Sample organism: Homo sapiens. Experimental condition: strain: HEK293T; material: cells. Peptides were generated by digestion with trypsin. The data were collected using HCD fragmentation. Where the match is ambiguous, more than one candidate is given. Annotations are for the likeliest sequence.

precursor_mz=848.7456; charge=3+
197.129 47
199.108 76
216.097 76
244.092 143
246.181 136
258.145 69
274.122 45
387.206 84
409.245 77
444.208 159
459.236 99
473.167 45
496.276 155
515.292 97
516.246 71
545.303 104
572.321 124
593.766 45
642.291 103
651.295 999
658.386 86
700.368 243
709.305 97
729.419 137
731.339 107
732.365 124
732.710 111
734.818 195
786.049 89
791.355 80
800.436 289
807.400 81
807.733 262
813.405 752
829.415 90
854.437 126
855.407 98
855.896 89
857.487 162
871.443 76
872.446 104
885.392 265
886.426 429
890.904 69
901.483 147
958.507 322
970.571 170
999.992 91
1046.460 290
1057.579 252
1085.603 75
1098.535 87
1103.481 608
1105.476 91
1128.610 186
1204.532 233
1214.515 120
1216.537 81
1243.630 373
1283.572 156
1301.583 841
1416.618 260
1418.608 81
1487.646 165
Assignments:
* 199.108 = internal PT
* 244.092 = internal GEG
* 246.181 = y(2)
* 258.145 = internal VTG
* 274.122 = internal C(cam)L
* 387.206 = internal C(cam)LL
* 409.245 = y(3)
* 459.236 = b(4)
* 496.276 = y(4)
* 516.246 = internal C(cam)LLE
* 572.321 = b(5)
* 593.766 = y(11)-H2O(2+)
* 642.291 = y(12)-H2O(2+)
* 651.295 = y(12)(2+)
* 700.368 = y(6)
* 800.436 = b(7)
* 829.415 = y(7)
* 886.426 = y(8)
* 901.483 = b(8)
* 958.507 = b(9)
* 1046.460 = y(9)
* 1057.579 = b(10)
* 1103.481 = y(10)
* 1128.610 = b(11)
* 1204.532 = y(11)
* 1243.630 = b(12)
* 1283.572 = y(12)-H2O
* 1301.583 = y(12)
* 1416.618 = y(13)
* 1487.646 = y(14)
Candidate sequences:
- GKC(cam)LLEVTGVADPTGC(cam)GEGFSYVK: 99%
Modifications: carbamidomethylation on C3 and carbamidomethylation on C16
Formula: C110H174N28O37S2
Error: +4.5 ppm